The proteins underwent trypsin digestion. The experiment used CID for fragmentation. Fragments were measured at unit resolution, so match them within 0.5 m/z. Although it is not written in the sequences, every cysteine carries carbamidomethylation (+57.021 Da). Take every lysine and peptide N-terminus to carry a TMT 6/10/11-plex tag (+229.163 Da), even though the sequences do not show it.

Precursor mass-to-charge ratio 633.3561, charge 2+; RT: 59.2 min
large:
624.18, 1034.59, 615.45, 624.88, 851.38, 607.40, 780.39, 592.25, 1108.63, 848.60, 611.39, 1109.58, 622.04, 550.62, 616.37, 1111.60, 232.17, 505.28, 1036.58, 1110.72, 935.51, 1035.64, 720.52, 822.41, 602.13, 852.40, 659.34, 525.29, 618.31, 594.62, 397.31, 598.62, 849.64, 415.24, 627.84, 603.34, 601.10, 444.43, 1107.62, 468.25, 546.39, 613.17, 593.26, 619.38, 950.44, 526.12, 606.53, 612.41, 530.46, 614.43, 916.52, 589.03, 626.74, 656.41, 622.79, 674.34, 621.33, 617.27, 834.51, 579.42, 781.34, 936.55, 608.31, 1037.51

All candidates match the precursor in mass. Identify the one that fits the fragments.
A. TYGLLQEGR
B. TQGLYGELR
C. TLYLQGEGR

C = TLYLQGEGR. b and y ions matched in the spectrum: 5 for A, 3 for B and 11 for C.

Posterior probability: 0.99
Assignments: 232.17 y2 | 444.43 b2 | 468.25 y8²⁺ | 546.39 y5 | 579.42 a3 | 607.40 b3 | 608.31 b3 isotope | 624.18 prec-H2O²⁺ | 659.34 y6 | 720.52 b4 | 822.41 y7 | 848.60 b5 | 849.64 b5 isotope | 935.51 y8 | 936.55 y8 isotope | 1034.59 b7 | 1035.64 b7 isotope